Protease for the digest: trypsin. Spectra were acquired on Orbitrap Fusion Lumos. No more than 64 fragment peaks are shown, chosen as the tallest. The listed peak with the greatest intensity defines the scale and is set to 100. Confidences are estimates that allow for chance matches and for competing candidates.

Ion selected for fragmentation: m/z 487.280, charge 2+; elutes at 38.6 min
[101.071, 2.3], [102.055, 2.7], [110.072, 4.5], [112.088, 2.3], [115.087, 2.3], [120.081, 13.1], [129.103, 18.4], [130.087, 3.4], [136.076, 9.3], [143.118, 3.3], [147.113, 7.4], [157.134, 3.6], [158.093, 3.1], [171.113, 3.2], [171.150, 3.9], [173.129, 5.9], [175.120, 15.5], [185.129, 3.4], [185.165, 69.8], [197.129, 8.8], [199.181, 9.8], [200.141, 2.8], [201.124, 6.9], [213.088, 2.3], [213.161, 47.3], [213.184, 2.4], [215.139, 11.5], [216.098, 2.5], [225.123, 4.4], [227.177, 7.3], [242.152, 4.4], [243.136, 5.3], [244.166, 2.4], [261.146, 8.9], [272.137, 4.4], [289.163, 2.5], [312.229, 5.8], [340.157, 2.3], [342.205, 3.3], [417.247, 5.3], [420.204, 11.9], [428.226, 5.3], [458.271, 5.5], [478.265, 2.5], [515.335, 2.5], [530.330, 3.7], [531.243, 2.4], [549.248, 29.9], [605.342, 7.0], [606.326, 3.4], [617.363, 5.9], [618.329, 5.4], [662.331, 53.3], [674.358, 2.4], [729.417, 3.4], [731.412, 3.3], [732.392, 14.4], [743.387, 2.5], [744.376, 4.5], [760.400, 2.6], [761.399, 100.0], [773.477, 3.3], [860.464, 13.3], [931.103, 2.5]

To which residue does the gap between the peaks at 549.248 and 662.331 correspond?
Observed 113.083, residue mass 113.084, matched to leucine or isoleucine (L/I).

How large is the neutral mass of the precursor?
972.545 Da, i.e. (m/z − 1.00728) × 2.

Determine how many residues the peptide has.
Length: 8 residues.

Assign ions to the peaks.
y1 = 175.12, y2 = 289.16, y3 = 420.20, y4 = 549.25, y5 = 662.33, y6 = 761.40, y7 = 860.46, b2 = 213.16, b3 = 312.23, y1-NH3 = 158.09, y2-NH3 = 272.14, y6-H2O = 743.39, y6-NH3 = 744.38, a2 = 185.17, internal LE-CO = 215.14, internal LE-H2O = 225.12, internal LE = 243.14, internal VLE = 342.21, Imm-E = 102.06, Imm-R-NH3 = 112.09

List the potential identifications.
LVVLEMNR
Confidence: 0.99
Lower-ranked matches: n/a

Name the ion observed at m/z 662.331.
m/z 662.331 is due to y5, that is, the last 5 residues (LEMNR), charge 1+.

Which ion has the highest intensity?
The peak at m/z 761.399 is y6: the last 6 residues (VLEMNR), charge 1+.